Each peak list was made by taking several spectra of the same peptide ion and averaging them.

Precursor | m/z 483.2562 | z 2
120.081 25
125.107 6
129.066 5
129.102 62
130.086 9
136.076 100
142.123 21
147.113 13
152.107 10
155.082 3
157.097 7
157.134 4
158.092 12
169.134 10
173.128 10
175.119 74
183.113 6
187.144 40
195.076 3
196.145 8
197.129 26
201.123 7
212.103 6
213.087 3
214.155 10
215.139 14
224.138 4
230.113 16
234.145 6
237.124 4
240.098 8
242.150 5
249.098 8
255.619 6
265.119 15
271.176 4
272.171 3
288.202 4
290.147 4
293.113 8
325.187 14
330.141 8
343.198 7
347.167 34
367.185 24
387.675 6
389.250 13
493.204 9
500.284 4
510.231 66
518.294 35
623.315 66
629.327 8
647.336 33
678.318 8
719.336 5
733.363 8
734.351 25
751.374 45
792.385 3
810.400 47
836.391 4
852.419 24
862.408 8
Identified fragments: 136.076 is imm. Y, 158.092 is y1-NH3, 175.119 is y1, 187.144 is a2, 197.129 is b2-H2O, 212.103 is TQ-H2O internal, 214.155 is QL-CO internal, 215.139 is b2, 230.113 is TQ internal, 242.150 is QL internal, 255.619 is y4++, 290.147 is y2, 325.187 is b3-H2O, 330.141 is y3-NH3, 343.198 is b3, 347.167 is y3, 367.185 is y6-H2O++, 493.204 is y4-NH3, 510.231 is y4, 623.315 is y5, 733.363 is y6-H2O, 734.351 is y6-NH3, 751.374 is y6, 852.419 is y7
Candidate peptides:
#1 LTQLYGDR, probability 0.99
Chemical formula: C42H68N12O14; Species: Escherichia coli; Order not shown by the fragments: none

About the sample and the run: Sample source (organism): Escherichia coli. Fragmentation: HCD.